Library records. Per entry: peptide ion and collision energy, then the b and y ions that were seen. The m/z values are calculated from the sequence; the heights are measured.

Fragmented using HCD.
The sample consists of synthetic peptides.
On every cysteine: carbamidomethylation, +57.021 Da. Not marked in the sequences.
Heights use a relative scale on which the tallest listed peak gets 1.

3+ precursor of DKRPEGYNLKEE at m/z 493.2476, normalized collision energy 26
148.060 = 0.852 y1
244.129 = 0.068 b2
277.103 = 0.305 y2
313.666 = 0.255 b5^2
316.666 = 0.114 y5^2
342.177 = 0.106 b6^2
398.198 = 0.155 y6^2
400.230 = 0.236 b3
405.198 = 0.493 y3
423.709 = 0.775 b7^2
480.730 = 0.704 b8^2
518.282 = 0.559 y4
537.272 = 0.752 b9^2
539.756 = 0.192 y9^2
601.320 = 0.848 b10^2
617.807 = 0.928 y10^2
626.326 = 0.179 b5
632.325 = 0.942 y5
665.841 = 1.000 b11^2
681.854 = 0.145 y11^2
683.347 = 0.265 b6
795.388 = 0.122 y6
846.410 = 0.223 b7
852.410 = 0.101 y7
960.453 = 0.210 b8
1073.537 = 0.283 b9

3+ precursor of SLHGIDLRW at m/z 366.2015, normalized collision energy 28
169.595 = 0.017 b3^2
201.123 = 0.137 b2
205.097 = 0.066 y1
237.645 = 0.041 y3^2
254.648 = 0.014 b5^2
295.158 = 0.033 y4^2
312.161 = 0.048 b6^2
338.182 = 0.145 b3
351.700 = 0.003 y5^2
361.198 = 0.639 y2
395.204 = 0.289 b4
446.754 = 0.041 b8^2
448.741 = 0.408 y7^2
474.282 = 1.000 y3
505.283 = 0.149 y8^2
508.288 = 0.124 b5
589.309 = 0.798 y4
623.315 = 0.155 b6
702.393 = 0.020 y5
736.399 = 0.006 b7
759.415 = 0.214 y6
896.474 = 0.006 y7

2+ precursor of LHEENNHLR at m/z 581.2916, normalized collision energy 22
175.119 = 0.112 y1
251.150 = 0.729 b2
288.203 = 0.043 y2
380.193 = 0.185 b3
456.220 = 0.042 y7^2
524.750 = 0.903 y8^2
782.390 = 0.231 y6
911.433 = 1.000 y7
987.464 = 0.053 b8

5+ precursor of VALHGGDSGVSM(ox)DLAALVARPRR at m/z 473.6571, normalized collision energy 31
171.113 = 0.087 b2
175.119 = 0.247 y1
313.538 = 0.013 y8^3
328.209 = 0.031 y5^2
337.217 = 0.034 y9^3
374.912 = 0.031 y10^3
377.743 = 0.055 y6^2
397.693 = 0.030 b9^2
413.254 = 0.063 y11^3
421.256 = 0.056 b4
428.273 = 0.025 y3
434.285 = 0.116 y7^2
447.227 = 0.015 b10^2
462.266 = 0.091 y12^3
469.804 = 0.379 y8^2
478.277 = 0.019 b5
490.743 = 0.033 b11^2
491.277 = 0.238 y13^3
505.323 = 1.000 y9^2
561.865 = 0.380 y10^2
619.378 = 0.873 y11^2
621.775 = 0.028 b13^2
650.326 = 0.062 b7
678.317 = 0.025 b14^2
692.896 = 0.122 y12^2
736.412 = 0.215 y13^2
794.379 = 0.402 b9
814.457 = 0.013 y15^2
893.448 = 0.079 b10

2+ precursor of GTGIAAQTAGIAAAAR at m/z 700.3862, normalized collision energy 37
159.076 = 0.088 b2
175.119 = 0.265 y1
216.098 = 0.117 b3
246.156 = 0.071 y2
317.193 = 0.087 y3
329.182 = 0.091 b4
388.230 = 0.134 y4
400.219 = 0.059 b5
459.267 = 0.309 y5
471.256 = 0.042 b6
572.352 = 0.100 y6
599.315 = 0.013 b7
629.373 = 0.606 y7
700.410 = 0.710 y8
801.458 = 0.962 y9
929.516 = 0.708 y10
1000.553 = 0.884 y11
1071.591 = 1.000 y12
1184.675 = 0.015 y13
1241.696 = 0.033 y14